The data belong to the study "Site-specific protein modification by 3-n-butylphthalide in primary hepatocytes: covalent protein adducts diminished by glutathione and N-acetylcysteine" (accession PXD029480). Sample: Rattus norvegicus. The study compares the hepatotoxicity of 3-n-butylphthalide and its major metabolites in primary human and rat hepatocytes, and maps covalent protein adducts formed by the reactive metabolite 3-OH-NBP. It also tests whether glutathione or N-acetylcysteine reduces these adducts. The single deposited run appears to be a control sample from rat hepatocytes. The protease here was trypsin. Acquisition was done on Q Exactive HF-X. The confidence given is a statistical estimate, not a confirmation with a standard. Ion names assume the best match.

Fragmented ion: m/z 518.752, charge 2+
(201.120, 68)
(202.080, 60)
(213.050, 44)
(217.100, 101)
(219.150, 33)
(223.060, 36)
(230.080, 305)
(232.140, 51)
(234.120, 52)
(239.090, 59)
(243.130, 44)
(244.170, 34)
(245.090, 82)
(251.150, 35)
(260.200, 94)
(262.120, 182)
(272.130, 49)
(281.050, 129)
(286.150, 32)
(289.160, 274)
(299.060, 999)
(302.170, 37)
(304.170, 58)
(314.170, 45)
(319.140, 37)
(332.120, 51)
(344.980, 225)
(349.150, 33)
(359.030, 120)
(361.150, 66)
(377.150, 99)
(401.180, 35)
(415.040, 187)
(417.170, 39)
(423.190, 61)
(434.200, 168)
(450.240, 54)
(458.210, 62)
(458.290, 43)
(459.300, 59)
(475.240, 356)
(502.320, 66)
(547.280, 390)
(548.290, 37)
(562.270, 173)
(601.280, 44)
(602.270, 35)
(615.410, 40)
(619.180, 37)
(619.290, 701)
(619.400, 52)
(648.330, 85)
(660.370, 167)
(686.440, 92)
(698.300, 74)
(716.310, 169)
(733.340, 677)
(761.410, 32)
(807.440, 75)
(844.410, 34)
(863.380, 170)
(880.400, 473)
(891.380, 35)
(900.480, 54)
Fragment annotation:
y2 +GR 232.140
y3 +G 289.160
y4 +W 475.240
y6 +GS 619.290
y7 +N 733.340
y8 +F 880.400
b3 +GVF 304.170
b6 +NGS 562.270
y3-NH3 272.130
y6-H2O 601.280
y6-NH3 602.270
y7-NH3 716.310
y8-NH3 863.380
b3-H2O 286.150
b4-NH3 401.180
b5-NH3 458.210
int(FN) 262.120
int(FNG) 319.140
Likeliest peptide: GVFNGSWGGR (99%)
Elemental formula: C46H65N15O13; Theoretical neutral mass: 1035.4886 Da; Bond coverage: 6 of 9; From protein: Alpha-aminoadipic semialdehyde dehydrogenase (Aldh7a1, Q64057); Organism: Rattus norvegicus; Precursor neutral mass: 1035.489 Da; Termini: one end was not made by the enzyme